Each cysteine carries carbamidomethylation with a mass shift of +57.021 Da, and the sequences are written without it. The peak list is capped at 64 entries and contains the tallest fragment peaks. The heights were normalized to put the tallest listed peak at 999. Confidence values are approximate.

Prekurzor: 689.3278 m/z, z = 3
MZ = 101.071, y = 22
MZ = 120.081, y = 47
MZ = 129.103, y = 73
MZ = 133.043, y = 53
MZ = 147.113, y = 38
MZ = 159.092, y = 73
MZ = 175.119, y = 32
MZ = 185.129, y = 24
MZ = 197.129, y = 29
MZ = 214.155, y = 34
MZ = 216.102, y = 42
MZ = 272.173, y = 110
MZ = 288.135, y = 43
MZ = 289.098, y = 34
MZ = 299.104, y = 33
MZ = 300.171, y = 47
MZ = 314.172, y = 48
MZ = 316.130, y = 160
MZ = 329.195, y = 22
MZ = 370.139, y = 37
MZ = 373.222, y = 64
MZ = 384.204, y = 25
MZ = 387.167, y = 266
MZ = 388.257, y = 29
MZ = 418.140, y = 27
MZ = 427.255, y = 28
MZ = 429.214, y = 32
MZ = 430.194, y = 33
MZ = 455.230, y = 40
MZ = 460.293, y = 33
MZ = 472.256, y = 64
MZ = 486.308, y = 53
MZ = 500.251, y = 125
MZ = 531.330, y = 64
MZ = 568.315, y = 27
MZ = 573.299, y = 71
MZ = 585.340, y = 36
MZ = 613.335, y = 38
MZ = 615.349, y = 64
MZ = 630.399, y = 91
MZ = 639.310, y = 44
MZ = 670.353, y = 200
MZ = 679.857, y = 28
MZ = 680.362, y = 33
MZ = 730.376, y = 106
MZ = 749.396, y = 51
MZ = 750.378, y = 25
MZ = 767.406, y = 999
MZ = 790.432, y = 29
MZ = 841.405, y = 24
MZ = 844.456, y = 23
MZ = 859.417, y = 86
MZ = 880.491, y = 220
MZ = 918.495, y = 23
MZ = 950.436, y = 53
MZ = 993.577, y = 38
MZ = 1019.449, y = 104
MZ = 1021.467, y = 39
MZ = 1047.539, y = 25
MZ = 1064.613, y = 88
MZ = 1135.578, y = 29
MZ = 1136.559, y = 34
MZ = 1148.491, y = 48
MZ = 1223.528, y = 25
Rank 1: KAFLAVCQECEDELTPR [0.99]
Mods: only the fixed ones
Molecular formula: C87H140N24O30S2
Calculated monoisotopic mass: 2064.9609 Da
Bonds covered: 13 of 16
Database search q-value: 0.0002
Observed mass: 2064.962 Da
Fragment ions:
101.071  immonium Q
120.081  immonium F
133.043  immonium C(cam)
175.119  y1
272.173  y2
329.195  b3-H2O
373.222  y3
418.140  internal-CQE
460.293  b4
486.308  y4
531.330  b5
615.349  y5
630.399  b6
730.376  y6
790.432  b7
841.405  y7-H2O
859.417  y7
918.495  b8
1019.449  y8
1047.539  b9
1148.491  y9

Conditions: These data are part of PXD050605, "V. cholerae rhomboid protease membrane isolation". The sample under study is from Vibrio cholerae O1 biovar El Tor str. N16961. Sample conditions: strain: N16961; material: membrane fraction; fraction: gel band 10. The sample was digested using trypsin. Which instrument? Orbitrap Fusion Lumos.